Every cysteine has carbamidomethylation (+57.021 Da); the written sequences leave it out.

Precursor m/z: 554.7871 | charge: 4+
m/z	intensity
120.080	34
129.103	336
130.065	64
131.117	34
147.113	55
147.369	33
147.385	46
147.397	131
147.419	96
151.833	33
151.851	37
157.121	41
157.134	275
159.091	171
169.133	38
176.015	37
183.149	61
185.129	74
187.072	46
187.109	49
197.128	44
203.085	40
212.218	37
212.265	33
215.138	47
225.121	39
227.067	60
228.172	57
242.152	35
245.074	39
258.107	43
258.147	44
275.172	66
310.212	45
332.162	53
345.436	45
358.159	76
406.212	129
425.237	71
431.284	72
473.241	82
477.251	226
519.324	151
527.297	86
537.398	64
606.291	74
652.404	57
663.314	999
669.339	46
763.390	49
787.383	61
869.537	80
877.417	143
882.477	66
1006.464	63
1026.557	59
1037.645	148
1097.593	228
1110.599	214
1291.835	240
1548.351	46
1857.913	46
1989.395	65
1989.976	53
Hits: {"VKPLVDSTWALEDVGEAMQK": "99%"}
PTMs: none
Precursor error: -0.1 ppm
Share of listed intensity explained: 49%
Bonds covered: 12 of 19
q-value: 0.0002
Order not shown by the fragments: V1-K2, P3-D6, S7-W9, D13-V14
What each peak is:
129.10  y1-H2O
147.11  y1
159.09  Imm-W
228.17  b2
258.11  int GEA
258.15  y2-NH3
275.17  y2
310.21  int PLV
332.16  y6++
358.16  int LED
406.21  y3
425.24  int PLVD
477.25  y4
606.29  y5
652.40  b6
663.31  y6
877.42  y8
1006.46  y9
1026.56  b9
1097.59  b10

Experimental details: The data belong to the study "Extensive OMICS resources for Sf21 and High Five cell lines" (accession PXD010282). The study's record names Spodoptera frugiperda and Trichoplusia ni. Sample details: strain: High Five; material: cells; extract: tryptic peptides, high pH reversed-phase prefractionated; method: MaxQuant Andromeda peak list, HCD FTMS. Cleavage enzyme: trypsin. Fragment m/z values are singly charged equivalents where a charge could be assigned, and as recorded otherwise.